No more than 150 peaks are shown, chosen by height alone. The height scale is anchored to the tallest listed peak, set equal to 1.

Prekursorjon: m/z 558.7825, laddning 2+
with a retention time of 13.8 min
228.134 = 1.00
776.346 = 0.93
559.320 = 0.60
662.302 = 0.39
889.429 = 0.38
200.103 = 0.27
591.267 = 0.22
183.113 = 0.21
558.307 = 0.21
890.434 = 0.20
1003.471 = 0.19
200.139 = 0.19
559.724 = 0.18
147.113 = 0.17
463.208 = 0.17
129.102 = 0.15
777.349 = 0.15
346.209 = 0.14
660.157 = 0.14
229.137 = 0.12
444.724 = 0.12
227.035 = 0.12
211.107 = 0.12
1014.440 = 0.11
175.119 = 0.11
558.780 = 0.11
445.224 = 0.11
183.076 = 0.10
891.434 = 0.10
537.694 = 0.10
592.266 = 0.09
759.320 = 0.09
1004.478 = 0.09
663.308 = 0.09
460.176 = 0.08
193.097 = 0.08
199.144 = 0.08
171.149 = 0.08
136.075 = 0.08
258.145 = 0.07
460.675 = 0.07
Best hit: INLNAQC(cam)QR (low, 50%) or ININAQC(cam)QR (low, 50%)
Precursor neutral mass: 1115.550 Da
Fragment ions for the leading candidate: b2 at 228.134, y6 at 776.346, y5 at 662.302, y7 at 889.429, internal AQ at 200.103, y4 at 591.267, y7 M+1 at 890.434, y8 at 1003.471, a2 at 200.139, y3 at 463.208, y6 M+1 at 777.349, b2 M+1 at 229.137, b2-NH3 at 211.107, y1 at 175.119, prec++ at 558.780, y7 M+2 at 891.434, y4 M+1 at 592.266, y6-NH3 at 759.320, y8 M+1 at 1004.478, y5 M+1 at 663.308

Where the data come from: Experimental condition: material: biological traces on historical clothing; extract: SDS-PAGE single band, trypsin digest. Proteins were subjected to digestion with trypsin. The measurements were made on Orbitrap Astral.